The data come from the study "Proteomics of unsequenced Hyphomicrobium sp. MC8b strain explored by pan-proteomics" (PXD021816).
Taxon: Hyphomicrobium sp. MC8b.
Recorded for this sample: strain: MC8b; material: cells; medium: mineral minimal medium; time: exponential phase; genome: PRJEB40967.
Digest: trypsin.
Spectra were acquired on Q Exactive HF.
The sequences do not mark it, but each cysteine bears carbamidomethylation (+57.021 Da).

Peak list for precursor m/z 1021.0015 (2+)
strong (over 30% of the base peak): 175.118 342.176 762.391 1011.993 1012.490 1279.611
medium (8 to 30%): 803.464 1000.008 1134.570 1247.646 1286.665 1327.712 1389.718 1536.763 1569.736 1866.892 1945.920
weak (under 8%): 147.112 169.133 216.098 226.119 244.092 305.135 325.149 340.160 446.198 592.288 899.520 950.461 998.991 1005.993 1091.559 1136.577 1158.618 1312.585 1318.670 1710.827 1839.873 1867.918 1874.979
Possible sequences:
* VNQIGSLSETLDAVSMAQR plus a sodium ion in place of a proton (+21.982 Da), site not determined (outside chance, 35%)
* anything else (favoured, 65%)
Interpreted peaks: 175.118 = y1, 325.149 = b3-NH3, 342.176 = b3, 592.288 = y5, 762.391 = y7, 950.461 = b9, 1011.993 = prec-H2O++, 1012.490 = prec-NH3++, 1091.559 = y10, 1279.611 = b12, 1312.585 = y12-NH3, 1536.763 = b15, 1569.736 = y15-NH3, 1866.892 = b18